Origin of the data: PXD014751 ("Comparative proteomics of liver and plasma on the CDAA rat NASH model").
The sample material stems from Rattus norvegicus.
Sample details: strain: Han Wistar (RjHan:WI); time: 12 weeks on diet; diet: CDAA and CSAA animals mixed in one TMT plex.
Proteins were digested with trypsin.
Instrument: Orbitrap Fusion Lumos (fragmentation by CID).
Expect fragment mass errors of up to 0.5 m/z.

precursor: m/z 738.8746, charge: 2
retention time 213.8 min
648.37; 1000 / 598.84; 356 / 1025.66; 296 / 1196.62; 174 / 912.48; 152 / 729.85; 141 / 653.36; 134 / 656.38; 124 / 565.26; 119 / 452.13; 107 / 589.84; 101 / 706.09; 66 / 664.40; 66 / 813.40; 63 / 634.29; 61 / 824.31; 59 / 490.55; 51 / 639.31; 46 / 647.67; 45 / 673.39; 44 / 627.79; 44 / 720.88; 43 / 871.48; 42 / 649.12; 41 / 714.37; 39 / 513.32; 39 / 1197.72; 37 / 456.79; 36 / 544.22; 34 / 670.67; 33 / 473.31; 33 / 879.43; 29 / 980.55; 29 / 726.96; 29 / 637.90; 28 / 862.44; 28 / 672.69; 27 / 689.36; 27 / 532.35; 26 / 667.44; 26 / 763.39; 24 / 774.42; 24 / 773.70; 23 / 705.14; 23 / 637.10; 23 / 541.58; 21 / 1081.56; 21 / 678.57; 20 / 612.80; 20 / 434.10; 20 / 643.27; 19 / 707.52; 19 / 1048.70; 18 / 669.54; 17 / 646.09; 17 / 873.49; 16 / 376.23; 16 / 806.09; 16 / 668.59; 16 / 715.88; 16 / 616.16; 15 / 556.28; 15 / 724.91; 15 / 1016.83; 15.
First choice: [TMT6plex]-IFYPETTDVY
Estimated confidence: 0.90
Mods: a TMT 6/10/11-plex tag on the N-terminus; Molecular formula: C68[13C]4H102N11[15N]O21; Calculated mass: 1475.7387 Da; Intensity explained: 14%; Neutral mass: 1475.735 Da
Annotated peaks: b3 at 653.36; precursor-H2O++ at 729.85; y7 at 824.31; b5 at 879.43; b6 at 980.55; b7 at 1081.56; b8 at 1196.62; b8 13C at 1197.72